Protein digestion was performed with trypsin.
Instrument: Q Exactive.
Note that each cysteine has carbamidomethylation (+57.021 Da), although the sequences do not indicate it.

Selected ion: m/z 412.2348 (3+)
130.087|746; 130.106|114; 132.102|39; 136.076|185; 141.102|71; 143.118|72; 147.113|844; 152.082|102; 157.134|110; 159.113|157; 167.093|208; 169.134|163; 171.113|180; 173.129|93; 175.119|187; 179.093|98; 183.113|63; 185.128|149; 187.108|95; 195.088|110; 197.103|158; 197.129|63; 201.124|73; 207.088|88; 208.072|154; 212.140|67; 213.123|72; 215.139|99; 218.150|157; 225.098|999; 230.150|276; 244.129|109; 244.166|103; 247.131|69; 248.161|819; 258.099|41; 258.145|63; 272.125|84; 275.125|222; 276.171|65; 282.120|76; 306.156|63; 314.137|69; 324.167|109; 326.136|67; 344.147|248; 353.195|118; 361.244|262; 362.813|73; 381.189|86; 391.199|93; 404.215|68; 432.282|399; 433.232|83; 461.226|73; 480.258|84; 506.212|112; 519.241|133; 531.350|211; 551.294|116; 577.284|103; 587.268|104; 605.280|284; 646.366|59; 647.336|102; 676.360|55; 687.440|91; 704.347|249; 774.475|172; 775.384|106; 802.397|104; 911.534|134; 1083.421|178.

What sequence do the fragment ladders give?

From precursor m/z 412.2348 and charge 3+, the neutral mass comes to 1233.683 Da.

The y-ion series, read from the C-terminus, with a start of 19.018 (water plus a proton):
y1 147.113: +128.095 = K
y2 248.161: +101.048 = T
y3 361.244: +113.083 = L/I
y4 432.282: +71.038 = A
y5 531.350: +99.068 = V
y(n) 687.440: +156.090 = a mass that would fit R, or G + V
y(n) 774.475: +87.035 = S
y(n) 911.534: +137.059 = H
Difference between MH+ and the last y ion: 323.16 = a mass that would fit H + W

b ions, from the N-terminus, starting at a proton (1.007):
b2 187.108: +186.101 = a mass that would fit S + V
b3 324.167: +137.059 = H
b4 461.226: +137.059 = H
b6 605.280: +144.054 = a mass that would fit G + S
b7 704.347: +99.067 = V

From b 605.280, y 687.440 and the neutral mass: 57.02 = G

These steps get as far as [186.101]HHSGVVALTK, leaving the gaps open. I and L are not distinguished.

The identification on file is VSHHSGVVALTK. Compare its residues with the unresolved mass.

186.101 Da is VS, whose residues add up to 186.100.
The whole peptide comes to 1233.683 Da, against 1233.683 measured.

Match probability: 0.99
Fragment assignments: 225.098 (internal SH), 147.113 (y1), 248.161 (y2), 130.087 (y1-NH3), 432.282 (y4), 605.280 (b6), 230.150 (y2-H2O), 361.244 (y3), 704.347 (b7), 275.125 (internal HH), 531.350 (y5), 171.113 (internal VA), 774.475 (y8), 197.103 (internal SH-CO), 159.113 (a2), 185.128 (internal AL), 911.534 (y9), 157.134 (internal AL-CO), 244.129 (internal SGV), 324.167 (b3), 587.268 (b6-H2O), 577.284 (a6), 215.139 (internal LT), 187.108 (b2), 687.440 (y7), 207.088 (internal SH-H2O), 381.189 (internal HSGV), 433.232 (a4), 282.120 (internal HSG), 461.226 (b4), 143.118 (internal VA-CO), 247.131 (internal HH-CO), 197.129 (internal LT-H2O), 306.156 (b3-H2O)